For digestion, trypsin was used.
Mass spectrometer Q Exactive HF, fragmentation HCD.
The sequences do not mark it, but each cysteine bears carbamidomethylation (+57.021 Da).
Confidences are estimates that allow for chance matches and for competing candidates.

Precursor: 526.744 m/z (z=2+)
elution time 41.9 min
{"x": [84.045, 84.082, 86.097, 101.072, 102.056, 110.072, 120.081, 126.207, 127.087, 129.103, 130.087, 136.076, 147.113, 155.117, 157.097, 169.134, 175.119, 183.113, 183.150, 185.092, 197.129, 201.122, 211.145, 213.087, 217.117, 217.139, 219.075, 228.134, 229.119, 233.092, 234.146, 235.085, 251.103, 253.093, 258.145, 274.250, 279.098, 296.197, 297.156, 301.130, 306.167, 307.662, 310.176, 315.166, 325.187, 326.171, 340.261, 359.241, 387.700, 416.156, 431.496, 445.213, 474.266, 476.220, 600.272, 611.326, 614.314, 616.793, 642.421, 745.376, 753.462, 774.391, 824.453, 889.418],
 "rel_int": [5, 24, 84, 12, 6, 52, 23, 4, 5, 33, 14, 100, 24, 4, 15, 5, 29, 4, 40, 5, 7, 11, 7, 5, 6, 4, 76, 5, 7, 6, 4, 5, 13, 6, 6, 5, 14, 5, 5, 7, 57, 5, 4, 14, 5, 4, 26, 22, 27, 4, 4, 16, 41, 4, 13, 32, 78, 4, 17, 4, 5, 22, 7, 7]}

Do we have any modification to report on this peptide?
No, nothing to report.

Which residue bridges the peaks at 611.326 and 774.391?
The step is 163.065; tyrosine (Y) has residue mass 163.063 and matches it.

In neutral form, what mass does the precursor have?
Neutral mass: 1051.473 Da; formula: (m/z − 1.00728) × 2.

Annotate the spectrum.
175.12  y1
359.24  y3
474.27  y4
611.33  y5
306.17  y5++
774.39  y6
387.70  y6++
889.42  y7
445.21  y7++
279.10  b2
251.10  a2
253.09  internal HD
301.13  internal YH
416.16  internal DYH
86.10  immonium L/I
110.07  immonium H
136.08  immonium Y

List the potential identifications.
YDYHDALR - 0.99

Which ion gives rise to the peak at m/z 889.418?
m/z 889.418 is labelled y7, which refers to the last 7 residues (DYHDALR), charge 1+.

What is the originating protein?
dual-specificity kinase (Doa, Q86B72), residues 387 to 394.